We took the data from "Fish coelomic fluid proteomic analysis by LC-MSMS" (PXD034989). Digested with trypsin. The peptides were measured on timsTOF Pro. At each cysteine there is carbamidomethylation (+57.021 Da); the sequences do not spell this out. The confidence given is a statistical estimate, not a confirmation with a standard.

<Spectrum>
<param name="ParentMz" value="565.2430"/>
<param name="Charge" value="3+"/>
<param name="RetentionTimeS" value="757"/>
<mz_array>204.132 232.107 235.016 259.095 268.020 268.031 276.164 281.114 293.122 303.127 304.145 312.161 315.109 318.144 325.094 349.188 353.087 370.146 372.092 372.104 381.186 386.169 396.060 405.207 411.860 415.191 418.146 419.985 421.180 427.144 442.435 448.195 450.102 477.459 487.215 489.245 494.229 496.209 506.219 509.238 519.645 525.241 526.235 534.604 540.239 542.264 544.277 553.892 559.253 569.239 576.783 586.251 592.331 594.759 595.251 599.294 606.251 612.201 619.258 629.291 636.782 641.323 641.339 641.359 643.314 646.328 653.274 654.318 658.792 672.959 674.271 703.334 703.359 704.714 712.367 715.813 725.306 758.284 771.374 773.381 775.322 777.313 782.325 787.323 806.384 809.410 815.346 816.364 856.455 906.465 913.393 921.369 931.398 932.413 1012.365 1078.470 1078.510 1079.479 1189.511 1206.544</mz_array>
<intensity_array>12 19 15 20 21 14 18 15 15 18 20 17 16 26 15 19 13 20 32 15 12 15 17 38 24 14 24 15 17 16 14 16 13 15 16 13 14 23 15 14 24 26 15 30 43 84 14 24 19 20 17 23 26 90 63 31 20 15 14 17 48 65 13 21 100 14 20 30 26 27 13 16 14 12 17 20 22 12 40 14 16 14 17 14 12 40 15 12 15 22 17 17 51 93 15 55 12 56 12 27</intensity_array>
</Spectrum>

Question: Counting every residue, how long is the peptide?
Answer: 13 amino acid residues.

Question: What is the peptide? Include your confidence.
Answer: NNCVQFCQTHETR - 99%

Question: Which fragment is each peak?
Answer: y2+ +TR (276.164); y3+ +E (405.207); y4+ +H (542.264); y5+ +T (643.314); y6+ +Q (771.374); y7+ +C (931.398); y8+ +F (1078.470); y9+ +Q (1206.544); y4-NH3+ (525.241); y7-H2O+ (913.393); y9-NH3+ (1189.511); y9-H2O++ (594.759); y9-NH3++ (595.251); b3-NH3+ (372.092); int(QTHE) (496.209); y8+ iso1 (1079.479)

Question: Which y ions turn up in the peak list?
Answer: y2, y3, y4, y5, y6, y7, y8 and y9.

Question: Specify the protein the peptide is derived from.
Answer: Complement component C6 (LOC113039134, A0A6P6IYH3, Carassius auratus), residues 408 to 420 (not unique: other genes encoding it, 1).

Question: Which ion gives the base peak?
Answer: The signal at m/z 643.314 corresponds to y5+, namely the last 5 residues (THETR), charge 1+.